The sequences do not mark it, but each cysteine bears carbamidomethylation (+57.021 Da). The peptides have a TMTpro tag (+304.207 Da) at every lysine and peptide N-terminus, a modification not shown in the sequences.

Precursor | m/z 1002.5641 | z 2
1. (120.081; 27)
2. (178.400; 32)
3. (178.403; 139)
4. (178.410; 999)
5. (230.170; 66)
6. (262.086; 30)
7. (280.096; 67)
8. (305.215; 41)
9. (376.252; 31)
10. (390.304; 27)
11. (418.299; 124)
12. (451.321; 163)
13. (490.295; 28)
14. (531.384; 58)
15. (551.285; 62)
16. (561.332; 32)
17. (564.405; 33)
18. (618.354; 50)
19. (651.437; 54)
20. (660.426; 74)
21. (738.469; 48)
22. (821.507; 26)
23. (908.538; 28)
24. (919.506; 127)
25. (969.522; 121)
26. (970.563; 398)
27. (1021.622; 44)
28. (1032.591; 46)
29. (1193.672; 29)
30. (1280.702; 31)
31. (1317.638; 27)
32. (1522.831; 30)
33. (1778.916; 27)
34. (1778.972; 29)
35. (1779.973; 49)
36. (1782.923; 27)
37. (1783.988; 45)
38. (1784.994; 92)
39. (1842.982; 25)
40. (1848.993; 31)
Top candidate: LLESGDLSM[+15.9949]SSIK (confidence 0.99)
PTMs: oxidation on M9; Calculated mass: 2003.1106 Da; Mass error: +1.5 ppm; Bond coverage: 9 of 12; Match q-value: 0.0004; Protein: AP-3 complex subunit delta-1 (AP3D1, O14617); Residues whose order the peaks leave open: S4-D6, S8-M9
Fragment assignments: 305.215 is intact tag; 390.304 is a(1); 418.299 is b(1); 451.321 is y(1); 531.384 is b(2); 564.405 is y(2); 651.437 is y(3); 660.426 is b(3); 738.469 is y(4); 821.507 is y(5)-CH4SO; 908.538 is y(6)-CH4SO; 919.506 is b(6); 970.563 is prec-CH4SO^2; 1021.622 is y(7)-CH4SO; 1032.591 is b(7); 1193.672 is y(9)-CH4SO; 1280.702 is y(10)-CH4SO; 1522.831 is y(12)-CH4SO

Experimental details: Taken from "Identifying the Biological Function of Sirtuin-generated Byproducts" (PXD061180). The origin of the sample is Homo sapiens. Sample details: strain: HCT116; material: cell lysate; extract: soluble fraction after 48-58 °C heat gradient; multiplexed treatments: water control, O-acetyl-ADP-ribose, ADP-ribose, nicotinamide, NAD, AMP (1 mM each). Peptides were generated by digestion with trypsin. Precursors were fragmented using HCD; instrument: Orbitrap Fusion Lumos.